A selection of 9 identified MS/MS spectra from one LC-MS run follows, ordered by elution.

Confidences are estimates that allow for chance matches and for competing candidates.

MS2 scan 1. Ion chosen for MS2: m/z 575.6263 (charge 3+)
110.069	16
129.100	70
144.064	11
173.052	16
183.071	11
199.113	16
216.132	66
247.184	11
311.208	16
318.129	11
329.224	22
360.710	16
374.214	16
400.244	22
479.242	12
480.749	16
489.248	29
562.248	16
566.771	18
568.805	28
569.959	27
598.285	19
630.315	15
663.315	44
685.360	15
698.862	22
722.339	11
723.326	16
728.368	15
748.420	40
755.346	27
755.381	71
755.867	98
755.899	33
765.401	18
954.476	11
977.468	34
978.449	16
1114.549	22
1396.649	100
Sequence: SKLAPNHPDYVEAQR [99%]
Fragment matches:
- y(3), 374.214
- y(6), 765.401
- y(8), 977.468
- y(8)++, 489.248
- y(9), 1114.549
- y(11)++, 663.315
- y(12), 1396.649
- y(13)++, 755.381
- b(2), 216.132
- b(3), 329.224
- b(7), 748.420
- b(9)++, 480.749
- b(3)-H2O, 311.208
- precursor-NH3+++, 569.959
- imm. H, 110.069

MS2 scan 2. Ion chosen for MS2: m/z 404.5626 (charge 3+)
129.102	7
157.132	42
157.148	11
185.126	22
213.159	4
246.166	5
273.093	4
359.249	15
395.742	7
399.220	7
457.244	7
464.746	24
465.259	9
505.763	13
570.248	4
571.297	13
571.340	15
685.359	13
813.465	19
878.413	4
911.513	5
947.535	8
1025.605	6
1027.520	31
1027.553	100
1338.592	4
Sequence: ALVDKNPDIAR [90%]
Fragment matches:
- y(6), 685.359
- y(7), 813.465
- y(8)++, 464.746
- y(9), 1027.553
- b(2), 185.126
- b(4), 399.220
- y(4)-NH3, 457.244
- y(9)-NH3++, 505.763
- a(2), 157.132
- int(LV), 213.159

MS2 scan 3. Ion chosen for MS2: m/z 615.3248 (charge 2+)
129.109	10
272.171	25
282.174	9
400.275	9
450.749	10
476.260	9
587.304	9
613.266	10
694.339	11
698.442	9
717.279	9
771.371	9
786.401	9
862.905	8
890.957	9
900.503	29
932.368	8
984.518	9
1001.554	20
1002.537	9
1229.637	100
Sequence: [+42.0106]-SVTSDNALKPR [90%]
Fragment matches:
- y(3), 400.275
- y(6), 698.442
- y(8), 900.503
- y(9), 1001.554
- y(9)-NH3, 984.518

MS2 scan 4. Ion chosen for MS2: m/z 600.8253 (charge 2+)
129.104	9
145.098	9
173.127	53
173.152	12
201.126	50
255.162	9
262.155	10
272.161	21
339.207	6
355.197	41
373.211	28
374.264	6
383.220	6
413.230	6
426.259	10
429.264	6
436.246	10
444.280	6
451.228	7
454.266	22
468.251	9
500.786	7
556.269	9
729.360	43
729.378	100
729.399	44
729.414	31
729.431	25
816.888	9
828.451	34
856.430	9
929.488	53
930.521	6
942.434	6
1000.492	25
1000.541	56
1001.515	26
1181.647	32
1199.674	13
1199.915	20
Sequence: SLATVPQLEDK [90%]
Fragment matches:
- y(6), 729.378
- y(7), 828.451
- y(8), 929.488
- y(9), 1000.541
- b(2), 201.126
- b(3), 272.161
- b(4), 373.211
- y(1)-H2O, 129.104
- b(4)-H2O, 355.197
- b(5)-H2O, 454.266
- a(2), 173.127
- int(PQL), 339.207
- int(PQLE), 468.251

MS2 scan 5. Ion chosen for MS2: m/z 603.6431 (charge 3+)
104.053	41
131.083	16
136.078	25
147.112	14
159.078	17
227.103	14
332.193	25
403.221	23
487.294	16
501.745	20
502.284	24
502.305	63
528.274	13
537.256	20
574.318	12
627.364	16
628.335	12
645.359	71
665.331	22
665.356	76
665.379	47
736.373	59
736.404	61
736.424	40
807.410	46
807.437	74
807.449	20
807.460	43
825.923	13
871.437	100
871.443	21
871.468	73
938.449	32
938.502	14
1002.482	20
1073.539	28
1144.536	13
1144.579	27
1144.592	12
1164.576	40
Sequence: SASKLSAPEMAAYVAGQK [99%]
Fragment matches:
- y(1), 147.112
- y(3), 332.193
- y(5), 502.305
- y(6), 665.356
- y(7), 736.404
- y(8), 807.437
- y(11), 1164.576
- y(16)++, 825.923
- b(2), 159.078
- b(5), 487.294
- b(6), 574.318
- b(7), 645.359
- b(9), 871.443
- b(10), 1002.482
- b(10)++, 501.745
- b(11), 1073.539
- b(12), 1144.579
- b(7)-NH3, 628.335
- a(2), 131.083
- int(PE), 227.103
- imm. M, 104.053
- imm. Y, 136.078

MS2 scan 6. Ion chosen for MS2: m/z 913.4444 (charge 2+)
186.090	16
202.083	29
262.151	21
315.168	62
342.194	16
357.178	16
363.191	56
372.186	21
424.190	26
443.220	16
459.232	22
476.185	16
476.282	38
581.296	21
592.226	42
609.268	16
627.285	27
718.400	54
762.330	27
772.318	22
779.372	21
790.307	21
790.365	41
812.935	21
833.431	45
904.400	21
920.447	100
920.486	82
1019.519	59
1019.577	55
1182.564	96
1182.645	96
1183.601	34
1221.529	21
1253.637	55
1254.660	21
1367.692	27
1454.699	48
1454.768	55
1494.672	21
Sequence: NSIGSNAYVSDEIITSR [99%]
Fragment matches:
- y(2), 262.151
- y(4), 476.282
- y(6), 718.400
- y(7), 833.431
- y(8), 920.486
- y(9), 1019.519
- y(11), 1253.637
- y(12), 1367.692
- y(13), 1454.699
- b(2), 202.083
- b(3), 315.168
- b(4), 372.186
- b(7)-NH3, 627.285

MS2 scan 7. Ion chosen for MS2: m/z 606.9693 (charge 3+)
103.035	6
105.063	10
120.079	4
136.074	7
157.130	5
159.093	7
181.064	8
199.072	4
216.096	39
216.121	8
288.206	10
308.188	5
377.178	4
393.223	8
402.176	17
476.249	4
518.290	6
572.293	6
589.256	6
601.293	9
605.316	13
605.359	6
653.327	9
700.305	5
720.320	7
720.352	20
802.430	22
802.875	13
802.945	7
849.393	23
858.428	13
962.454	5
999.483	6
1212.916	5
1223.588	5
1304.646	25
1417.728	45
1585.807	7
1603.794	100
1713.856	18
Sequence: SQWIGREIEDSTELR [99%]
Fragment matches:
- y(2), 288.206
- y(4), 518.290
- y(5), 605.316
- y(6), 720.352
- y(7), 849.393
- y(11), 1304.646
- y(12), 1417.728
- y(13), 1603.794
- b(2), 216.096
- b(3), 402.176
- b(5), 572.293
- y(13)-H2O, 1585.807
- y(14)-H2O, 1713.856
- b(2)-NH3, 199.072
- precursor-NH3+++, 601.293
- imm. W, 159.093

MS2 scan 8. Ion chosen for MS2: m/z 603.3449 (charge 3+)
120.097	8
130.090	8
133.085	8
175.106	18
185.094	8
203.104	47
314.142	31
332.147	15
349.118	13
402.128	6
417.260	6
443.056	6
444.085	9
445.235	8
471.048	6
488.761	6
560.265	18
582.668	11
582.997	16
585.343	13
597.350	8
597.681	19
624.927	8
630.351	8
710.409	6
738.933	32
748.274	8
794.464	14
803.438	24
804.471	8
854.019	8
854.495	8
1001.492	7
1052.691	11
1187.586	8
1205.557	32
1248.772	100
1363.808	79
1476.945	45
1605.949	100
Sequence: TTEIDPVLLVPGLRER [90%]
Fragment matches:
- y(11), 1248.772
- y(12), 1363.808
- y(14), 1605.949
- b(2), 203.104
- b(3), 332.147
- b(4), 445.235
- b(5), 560.265
- y(6)-NH3, 710.409
- y(14)-H2O++, 794.464
- b(2)-H2O, 185.094
- b(3)-H2O, 314.142
- a(2), 175.106
- precursor-H2O+++, 597.350
- precursor-NH3+++, 597.681

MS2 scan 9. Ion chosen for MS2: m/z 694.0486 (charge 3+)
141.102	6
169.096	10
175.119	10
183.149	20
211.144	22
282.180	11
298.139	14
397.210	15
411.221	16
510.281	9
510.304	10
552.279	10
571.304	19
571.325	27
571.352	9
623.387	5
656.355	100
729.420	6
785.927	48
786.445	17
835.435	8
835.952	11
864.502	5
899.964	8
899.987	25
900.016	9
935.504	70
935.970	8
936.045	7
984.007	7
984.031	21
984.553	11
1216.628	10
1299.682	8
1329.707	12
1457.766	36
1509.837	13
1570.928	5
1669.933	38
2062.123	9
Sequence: LPAEVIQLLSSSRDPLADR [99%]
Fragment matches:
- y(1), 175.119
- y(5), 571.325
- y(10)++, 552.279
- y(11), 1216.628
- y(12), 1329.707
- y(13), 1457.766
- y(14)++, 785.927
- y(15), 1669.933
- y(16)++, 899.987
- y(17)++, 935.504
- y(18)++, 984.031
- b(2), 211.144
- b(3), 282.180
- b(4), 411.221
- b(6), 623.387
- b(8), 864.502
- b(14), 1509.837
- y(12)-H2O++, 656.355
- a(2), 183.149
- int(PA-CO), 141.102
- int(PA), 169.096
- int(PAE), 298.139
- int(PAEV), 397.210

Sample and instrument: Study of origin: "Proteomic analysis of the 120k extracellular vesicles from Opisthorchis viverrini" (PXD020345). The sample was prepared from Opisthorchis viverrini. The study characterises the proteome of purified 120k extracellular vesicles secreted by adult Opisthorchis viverrini liver flukes. The vesicles were split by sequential extraction into surface peptides released by trypsin shaving, intravesicular cargo proteins and membrane proteins. Cargo and membrane proteins were each run on a gel and cut into five slices. Vesicles from adult fluke culture medium purified by ultracentrifugation and an iodixanol gradient; trypsin shaving, sonication cargo release, Triton/SDS membrane solubilisation; in-gel digestion (5 slices); Eksigent nanoLC C18, TripleTOF 6600, positive mode, information-dependent acquisition. Experimental condition: material: 120k extracellular vesicles from adult worm excretory/secretory products; medium: RPMI 1640 with 1% glucose; extract: surface peptides (trypsin shaving). Digestion enzyme: trypsin. Instrument = TripleTOF 6600.